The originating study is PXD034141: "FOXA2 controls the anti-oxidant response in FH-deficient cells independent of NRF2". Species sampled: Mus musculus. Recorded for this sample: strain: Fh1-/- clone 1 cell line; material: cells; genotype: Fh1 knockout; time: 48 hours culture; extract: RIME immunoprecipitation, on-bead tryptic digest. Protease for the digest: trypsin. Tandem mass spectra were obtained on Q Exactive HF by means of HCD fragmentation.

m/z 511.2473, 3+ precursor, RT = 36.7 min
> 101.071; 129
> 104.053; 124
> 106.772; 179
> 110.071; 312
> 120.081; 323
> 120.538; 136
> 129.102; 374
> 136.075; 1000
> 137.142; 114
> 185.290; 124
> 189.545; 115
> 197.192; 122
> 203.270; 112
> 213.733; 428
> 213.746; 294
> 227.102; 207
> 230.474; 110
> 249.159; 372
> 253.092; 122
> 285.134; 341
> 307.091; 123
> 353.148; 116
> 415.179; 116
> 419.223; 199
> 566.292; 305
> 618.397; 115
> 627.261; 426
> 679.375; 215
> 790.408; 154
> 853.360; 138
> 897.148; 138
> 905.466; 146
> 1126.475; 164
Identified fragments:
b5	627.261
y1-H2O	129.102
b2	285.134
F immonium	120.081
H immonium	110.071
y5	566.292
y6	679.375
y4	419.223
y7-H2O	790.408
y8	905.466
b7	853.360
Q immonium	101.071
Peptide candidates:
1. HFNNNPEIFGSQK: 90%
Elemental formula: C68H98N20O21
Calculated mass: 1530.7215 Da
Precursor error: -1.0 ppm
Protein's organism: Mus musculus
Order taken from the database: H1-F2, P6-E7, G10-K13